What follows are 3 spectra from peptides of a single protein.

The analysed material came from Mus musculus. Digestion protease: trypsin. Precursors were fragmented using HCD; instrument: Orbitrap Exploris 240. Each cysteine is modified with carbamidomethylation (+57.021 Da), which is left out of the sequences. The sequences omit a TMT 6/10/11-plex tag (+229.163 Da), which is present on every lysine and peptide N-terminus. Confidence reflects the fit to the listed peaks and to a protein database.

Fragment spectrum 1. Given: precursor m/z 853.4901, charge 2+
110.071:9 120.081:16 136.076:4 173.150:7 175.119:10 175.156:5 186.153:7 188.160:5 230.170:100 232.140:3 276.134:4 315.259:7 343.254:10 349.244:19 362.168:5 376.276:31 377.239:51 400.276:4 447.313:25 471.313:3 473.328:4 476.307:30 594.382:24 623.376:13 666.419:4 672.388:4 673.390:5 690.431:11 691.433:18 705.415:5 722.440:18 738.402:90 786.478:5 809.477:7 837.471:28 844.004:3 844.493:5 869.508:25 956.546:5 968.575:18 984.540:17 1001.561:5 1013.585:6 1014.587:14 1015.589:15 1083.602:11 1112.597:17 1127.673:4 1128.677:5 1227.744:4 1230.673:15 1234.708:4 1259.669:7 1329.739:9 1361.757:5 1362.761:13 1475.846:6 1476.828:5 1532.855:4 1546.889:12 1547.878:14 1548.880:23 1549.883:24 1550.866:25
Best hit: FVFDVFQFAK (99%)
Ions assigned: 120.081 [F immonium]; 230.170 [whole tag]; 276.134 [int. FQ]; 349.244 [a1]; 362.168 [int. VFD]; 376.276 [y1]; 377.239 [b1]; 447.313 [y2]; 476.307 [b2]; 594.382 [y3]; 623.376 [b3]; 705.415 [y4-NH3]; 722.440 [y4]; 738.402 [b4]; 809.477 [a5]; 837.471 [b5]; 869.508 [y5]; 956.546 [a6]; 968.575 [y6]; 984.540 [b6]; 1083.602 [y7]; 1112.597 [b7]; 1230.673 [y8]; 1259.669 [b8]; 1329.739 [y9]

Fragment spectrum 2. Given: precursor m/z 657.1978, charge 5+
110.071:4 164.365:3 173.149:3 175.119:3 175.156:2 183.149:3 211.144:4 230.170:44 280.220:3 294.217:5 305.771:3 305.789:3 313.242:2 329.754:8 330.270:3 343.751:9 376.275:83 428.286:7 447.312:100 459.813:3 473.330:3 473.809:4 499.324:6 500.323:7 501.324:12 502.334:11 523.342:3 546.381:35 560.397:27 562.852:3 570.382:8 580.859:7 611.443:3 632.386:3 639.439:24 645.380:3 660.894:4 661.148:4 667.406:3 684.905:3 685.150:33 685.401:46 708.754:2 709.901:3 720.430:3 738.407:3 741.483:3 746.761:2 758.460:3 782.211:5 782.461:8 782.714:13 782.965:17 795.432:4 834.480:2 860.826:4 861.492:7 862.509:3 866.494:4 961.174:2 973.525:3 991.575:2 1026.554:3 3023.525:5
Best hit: KVPYVDEEGNLVKPLRPNGIK (99%)
Ions assigned: 230.170 [whole tag]; 294.217 [b1²⁺]; 343.751 [b2²⁺]; 376.275 [y1]; 473.809 [b4²⁺]; 523.342 [b5²⁺]; 546.381 [y3]; 580.859 [b6²⁺]; 645.380 [b7²⁺]; 709.901 [b8²⁺]; 720.430 [b13³⁺]; 738.407 [b9²⁺]; 795.432 [b10²⁺]

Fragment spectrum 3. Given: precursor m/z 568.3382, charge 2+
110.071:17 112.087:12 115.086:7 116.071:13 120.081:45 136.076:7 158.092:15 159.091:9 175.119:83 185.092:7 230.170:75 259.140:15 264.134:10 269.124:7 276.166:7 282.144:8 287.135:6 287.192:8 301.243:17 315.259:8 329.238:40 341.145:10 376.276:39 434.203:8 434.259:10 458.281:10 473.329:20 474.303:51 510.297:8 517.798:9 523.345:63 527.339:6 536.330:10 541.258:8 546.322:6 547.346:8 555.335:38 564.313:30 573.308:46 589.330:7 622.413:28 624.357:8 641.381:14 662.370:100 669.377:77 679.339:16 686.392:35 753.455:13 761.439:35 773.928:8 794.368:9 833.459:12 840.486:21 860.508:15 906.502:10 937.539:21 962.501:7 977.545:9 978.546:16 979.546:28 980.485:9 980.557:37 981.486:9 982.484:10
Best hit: GFLDVVTR (99%)
Ions assigned: 112.087 [R-NH3 immonium]; 120.081 [F immonium]; 158.092 [y1-NH3]; 175.119 [y1]; 230.170 [whole tag]; 259.140 [y2-NH3]; 276.166 [y2]; 287.192 [b1]; 434.259 [b2]; 474.303 [y4]; 547.346 [b3]; 589.330 [y5]; 662.370 [b4]; 761.439 [b5]; 860.508 [b6]

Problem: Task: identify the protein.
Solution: UDP-N-acetylhexosamine pyrophosphorylase-like protein 1 (Uap1l1, Q3TW96).

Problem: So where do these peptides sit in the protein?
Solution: GFLDVVTR (339-346), KVPYVDEEGNLVKPLRPNGIK (360-380), FVFDVFQFAK (384-393).

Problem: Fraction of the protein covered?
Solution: 8%, that is 39 of 507 residues.